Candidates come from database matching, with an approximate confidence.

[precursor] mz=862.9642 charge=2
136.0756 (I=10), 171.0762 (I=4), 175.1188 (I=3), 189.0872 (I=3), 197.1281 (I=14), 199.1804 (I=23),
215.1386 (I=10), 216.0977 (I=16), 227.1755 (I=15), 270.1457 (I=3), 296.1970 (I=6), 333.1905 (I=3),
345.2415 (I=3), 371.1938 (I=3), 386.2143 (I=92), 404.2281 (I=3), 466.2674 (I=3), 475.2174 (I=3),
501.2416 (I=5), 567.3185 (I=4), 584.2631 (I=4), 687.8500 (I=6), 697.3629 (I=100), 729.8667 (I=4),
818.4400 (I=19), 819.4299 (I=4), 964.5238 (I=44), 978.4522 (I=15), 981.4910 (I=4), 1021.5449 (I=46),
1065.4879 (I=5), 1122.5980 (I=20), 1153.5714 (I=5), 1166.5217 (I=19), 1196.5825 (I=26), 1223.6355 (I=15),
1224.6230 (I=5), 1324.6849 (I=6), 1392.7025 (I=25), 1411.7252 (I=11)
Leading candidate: ITVSTTTGPGIPVDPNR, probability 99%
Monoisotopic mass: 1723.9105 Da
Share of listed intensity explained: 62%
Backbone bonds with an ion: 11 of 16
Order taken from the database: I1-T2, P9-I11, P12-V13, P15-N16
Ions assigned: 171.08 internal-ST-H2O, 175.12 y1, 189.09 internal-ST, 197.13 b2-H2O, 215.14 b2, 296.20 b3-H2O, 386.21 y3, 501.24 y4, 697.36 y6, 964.52 y9, 1021.54 y10, 1122.60 y11, 1223.64 y12, 1324.68 y13, 1411.73 y14

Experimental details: Digestion enzyme: trypsin. Instrument: Q Exactive, HCD.